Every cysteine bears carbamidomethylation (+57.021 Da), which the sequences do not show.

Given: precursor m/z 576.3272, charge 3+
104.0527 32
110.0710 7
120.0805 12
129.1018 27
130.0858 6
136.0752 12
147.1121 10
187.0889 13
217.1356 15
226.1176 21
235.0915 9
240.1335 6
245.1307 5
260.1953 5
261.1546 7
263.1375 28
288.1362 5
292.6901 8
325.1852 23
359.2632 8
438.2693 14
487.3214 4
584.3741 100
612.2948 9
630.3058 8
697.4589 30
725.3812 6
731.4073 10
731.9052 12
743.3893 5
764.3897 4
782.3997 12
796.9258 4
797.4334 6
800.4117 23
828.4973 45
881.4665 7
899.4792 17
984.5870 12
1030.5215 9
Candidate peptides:
#1 EKLSDGIGVMLPQVLK | 0.99
Monoisotopic mass: 1725.9699 Da | Source protein: DNA mismatch repair protein Msh6 (MSH6, P52701) | Protein positions: 645-660 | Precursor neutral mass: 1725.960 Da | Order not shown by the fragments: E1-G6
Peak identities: 104.0527 is imm. M, 129.1018 is y1-H2O, 130.0858 is y1-NH3, 147.1121 is y1, 217.1356 is int ML-CO, 226.1176 is int PQ, 240.1335 is b2-H2O, 245.1307 is int ML, 260.1953 is y2, 288.1362 is int GVM, 292.6901 is y5(2+), 325.1852 is int PQV, 359.2632 is y3, 438.2693 is int LPQV, 487.3214 is y4, 584.3741 is y5, 612.2948 is b6-H2O, 630.3058 is b6, 697.4589 is y6, 725.3812 is b7-H2O, 743.3893 is b7, 782.3997 is b8-H2O, 800.4117 is b8, 828.4973 is y7, 881.4665 is b9-H2O, 899.4792 is b9, 984.5870 is y9, 1030.5215 is b10

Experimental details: The sample derives from Homo sapiens. Recorded for this sample: extract: whole proteome; method: triplex SILAC (light/medium/heavy), basic reversed-phase fractionation, Q Exactive; silac mix: light lenalidomide 1 uM, medium lenalidomide 10 uM, heavy DMSO; fraction: 19. Digestion of the proteins employed trypsin. The peptide ions were fragmented by HCD.